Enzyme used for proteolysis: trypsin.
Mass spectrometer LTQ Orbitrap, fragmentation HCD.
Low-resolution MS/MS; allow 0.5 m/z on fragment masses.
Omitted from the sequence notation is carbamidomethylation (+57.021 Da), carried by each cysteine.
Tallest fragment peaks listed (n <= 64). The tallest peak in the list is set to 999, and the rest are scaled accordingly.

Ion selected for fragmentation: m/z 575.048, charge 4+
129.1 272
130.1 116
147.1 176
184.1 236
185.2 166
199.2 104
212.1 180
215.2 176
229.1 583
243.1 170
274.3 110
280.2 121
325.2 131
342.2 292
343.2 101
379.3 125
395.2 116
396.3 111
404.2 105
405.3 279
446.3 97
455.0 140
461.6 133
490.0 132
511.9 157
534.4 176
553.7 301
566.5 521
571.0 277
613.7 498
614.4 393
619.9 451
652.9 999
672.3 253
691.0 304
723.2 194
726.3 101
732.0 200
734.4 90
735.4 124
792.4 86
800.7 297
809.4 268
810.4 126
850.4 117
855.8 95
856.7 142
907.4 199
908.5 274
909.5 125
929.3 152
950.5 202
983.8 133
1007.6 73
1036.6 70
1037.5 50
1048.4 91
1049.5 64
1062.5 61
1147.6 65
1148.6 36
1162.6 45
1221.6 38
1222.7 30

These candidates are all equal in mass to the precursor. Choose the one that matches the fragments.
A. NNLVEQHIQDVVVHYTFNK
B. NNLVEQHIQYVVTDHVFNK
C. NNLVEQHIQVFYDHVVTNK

Option A, NNLVEQHIQDVVVHYTFNK. The b and y ion matches total 17 for A, 11 for B and 11 for C.

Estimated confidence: high
Assigned peaks: 129.1 [y1-H2O]; 147.1 [y1]; 212.1 [b2-NH3]; 229.1 [b2]; 243.1 [y2-H2O]; 325.2 [b3-NH3]; 342.2 [b3]; 405.3 [y6(2+)]; 455.0 [y7(2+)]; 553.7 [y9(2+)]; 619.9 [y15(3+)]; 652.9 [y16(3+)]; 672.3 [y5]; 732.0 [y12(2+)]; 792.4 [y6-NH3]; 800.7 [y13(2+)]; 809.4 [y6]; 810.4 [y6 13C]; 908.5 [y7]; 909.5 [y7 13C]; 929.3 [y15(2+)]; 1007.6 [y8]; 1221.6 [y10]; 1222.7 [y10 13C]